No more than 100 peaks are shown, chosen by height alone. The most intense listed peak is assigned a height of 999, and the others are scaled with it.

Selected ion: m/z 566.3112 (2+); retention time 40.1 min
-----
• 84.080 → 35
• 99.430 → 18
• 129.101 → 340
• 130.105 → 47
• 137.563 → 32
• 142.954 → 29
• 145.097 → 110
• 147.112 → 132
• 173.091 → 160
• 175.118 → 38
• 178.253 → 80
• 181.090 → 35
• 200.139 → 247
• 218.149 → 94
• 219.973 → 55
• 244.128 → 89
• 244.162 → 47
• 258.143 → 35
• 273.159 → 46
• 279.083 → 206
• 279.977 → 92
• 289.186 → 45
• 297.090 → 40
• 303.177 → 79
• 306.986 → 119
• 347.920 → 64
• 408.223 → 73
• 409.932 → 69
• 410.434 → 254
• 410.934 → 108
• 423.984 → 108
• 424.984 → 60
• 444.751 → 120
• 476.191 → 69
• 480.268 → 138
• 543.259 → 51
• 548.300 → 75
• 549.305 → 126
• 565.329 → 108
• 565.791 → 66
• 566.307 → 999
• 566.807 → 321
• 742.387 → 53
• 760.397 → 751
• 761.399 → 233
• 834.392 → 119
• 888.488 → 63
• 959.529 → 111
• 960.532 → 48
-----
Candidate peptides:
#1 TAAKPNPYAAK (99%)
Molecular formula: C51H82N14O15
Precursor mass error: -0.5 ppm
Backbone bonds with an ion: 7 of 10
Measured neutral mass: 1130.608 Da
Order not shown by the fragments: T1-A2, P5-N6, P7-Y8
Fragment matches:
84.080,immonium K-NH3
129.101,y1-H2O+
130.105,y1-H2O+ iso1
145.097,a2+
147.112,y1+
173.091,b2+
200.139,y2-H2O+
218.149,y2+
244.128,b3+
289.186,y3+
444.751,y8++
480.268,y9++
549.305,y5+
566.307,parent++
566.807,parent++ iso1
760.397,y7+
761.399,y7+ iso1
888.488,y8+
959.529,y9+
960.532,y9+ iso1

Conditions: Conditions of this sample: organism: Saccharomyces cerevisiae. The enzyme used for digestion was trypsin. The experiment used HCD for fragmentation.